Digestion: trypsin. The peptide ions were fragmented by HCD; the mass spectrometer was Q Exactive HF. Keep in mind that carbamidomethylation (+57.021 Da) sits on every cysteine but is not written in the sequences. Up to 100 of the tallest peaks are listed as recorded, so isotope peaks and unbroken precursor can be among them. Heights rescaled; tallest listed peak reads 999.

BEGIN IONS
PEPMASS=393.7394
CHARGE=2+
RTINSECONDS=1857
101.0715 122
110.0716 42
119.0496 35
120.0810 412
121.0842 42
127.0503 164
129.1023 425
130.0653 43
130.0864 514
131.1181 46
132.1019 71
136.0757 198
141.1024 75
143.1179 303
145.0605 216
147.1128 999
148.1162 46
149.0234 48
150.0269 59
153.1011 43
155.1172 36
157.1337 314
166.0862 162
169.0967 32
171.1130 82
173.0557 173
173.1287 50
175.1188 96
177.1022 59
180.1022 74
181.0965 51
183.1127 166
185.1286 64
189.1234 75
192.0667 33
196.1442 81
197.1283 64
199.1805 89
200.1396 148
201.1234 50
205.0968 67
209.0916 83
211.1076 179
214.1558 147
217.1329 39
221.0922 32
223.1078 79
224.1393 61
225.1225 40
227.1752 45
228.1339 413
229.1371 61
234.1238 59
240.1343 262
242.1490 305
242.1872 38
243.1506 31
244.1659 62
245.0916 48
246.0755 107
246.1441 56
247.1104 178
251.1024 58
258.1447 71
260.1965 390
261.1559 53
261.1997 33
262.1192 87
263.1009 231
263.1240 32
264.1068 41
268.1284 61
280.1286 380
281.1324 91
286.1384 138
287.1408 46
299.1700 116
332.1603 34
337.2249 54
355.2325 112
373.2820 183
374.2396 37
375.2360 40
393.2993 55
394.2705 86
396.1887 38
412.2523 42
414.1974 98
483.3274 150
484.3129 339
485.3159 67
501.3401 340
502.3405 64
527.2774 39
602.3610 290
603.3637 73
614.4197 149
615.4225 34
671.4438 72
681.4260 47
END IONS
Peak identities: y_1 +K = 147.11 | y_2 +I = 260.20 | y_3 +I = 373.28 | y_4 +Q = 501.34 | y_5 +L = 614.42 | y_6 +G = 671.44 | b_2 +DG = 173.06 | b_3 +L = 286.14 | b_4 +Q = 414.20 | b_5 +I = 527.28 | y_1-18 = 129.10 | y_1-17 = 130.09 | y_2-18 = 242.19 | y_4-18 = 483.33 | y_4-17 = 484.31 | b_3-18 = 268.13 | b_4-18 = 396.19 | a_2 = 145.06 | a_3 = 258.14 | internal GLQ = 299.17 | internal LQI = 355.23 | internal GLQI = 412.25 | immonium Q = 101.07 | y_1 isotope = 148.12 | y_2 isotope = 261.20 | b_3 isotope = 287.14 | y_4-17 isotope = 485.32 | y_4 isotope = 502.34 | y_5 isotope = 615.42
Putative IDs:
  DGLQIIK - 0.99
Modifications: none | Theoretical neutral mass: 785.4647 Da | Error: -0.6 ppm | Intensity explained: 41% | Backbone bonds with an ion: 6 of 6 | Observed mass: 785.464 Da | Order taken from the database: none